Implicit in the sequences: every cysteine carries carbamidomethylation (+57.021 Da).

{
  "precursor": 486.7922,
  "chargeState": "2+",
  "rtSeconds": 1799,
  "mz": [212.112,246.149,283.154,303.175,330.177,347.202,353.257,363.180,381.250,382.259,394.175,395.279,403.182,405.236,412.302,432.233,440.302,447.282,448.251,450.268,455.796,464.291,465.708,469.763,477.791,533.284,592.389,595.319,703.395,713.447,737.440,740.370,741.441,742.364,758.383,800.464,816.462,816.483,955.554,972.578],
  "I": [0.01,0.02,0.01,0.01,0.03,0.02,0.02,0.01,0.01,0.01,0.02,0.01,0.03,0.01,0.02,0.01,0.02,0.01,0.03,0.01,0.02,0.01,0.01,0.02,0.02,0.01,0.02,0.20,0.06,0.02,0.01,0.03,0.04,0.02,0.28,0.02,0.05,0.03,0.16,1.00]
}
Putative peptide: RLGIIGMGR
Assignment confidence: very likely, 90%
PTMs: none; Theoretical neutral mass: 971.5699 Da; Matched intensity: 53%; Cleavages seen: 5 of 8; Source protein: Gluconate 2-dehydrogenase/glyoxylate reductase/hydroxypyruvate reductase (CCNA_03838, A0A0H3CE75); Protein positions: 152-160; Protein's organism: Caulobacter vibrioides
Ions assigned: 363.180 y3 | 403.182 y4-NH3 | 412.302 a4 | 440.302 b4 | 477.791 parent-H2O 2+ | 533.284 y5 | 592.389 b6-H2O | 703.395 y7 | 713.447 a7 | 741.441 b7 | 816.483 y8 | 972.578 parent
Likely also present: TLYFTTAR, charge 2, m/z 486.76; its peaks: 347.202 y3 | 448.251 y4 | 595.319 y5 | 758.383 y6

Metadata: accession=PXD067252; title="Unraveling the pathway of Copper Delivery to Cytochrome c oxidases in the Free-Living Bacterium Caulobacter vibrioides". Species: Caulobacter vibrioides NA1000. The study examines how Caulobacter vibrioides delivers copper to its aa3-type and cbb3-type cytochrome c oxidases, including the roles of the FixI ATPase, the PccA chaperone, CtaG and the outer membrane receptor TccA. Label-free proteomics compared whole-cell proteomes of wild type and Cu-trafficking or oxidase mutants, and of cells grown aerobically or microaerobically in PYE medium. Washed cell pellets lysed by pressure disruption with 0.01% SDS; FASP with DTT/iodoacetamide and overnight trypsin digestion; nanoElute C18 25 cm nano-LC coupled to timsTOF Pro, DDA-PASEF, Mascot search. Recorded for this sample: strain: NA1000; material: whole cells. Proteolytic enzyme: trypsin. The instrument in this experiment was timsTOF Pro.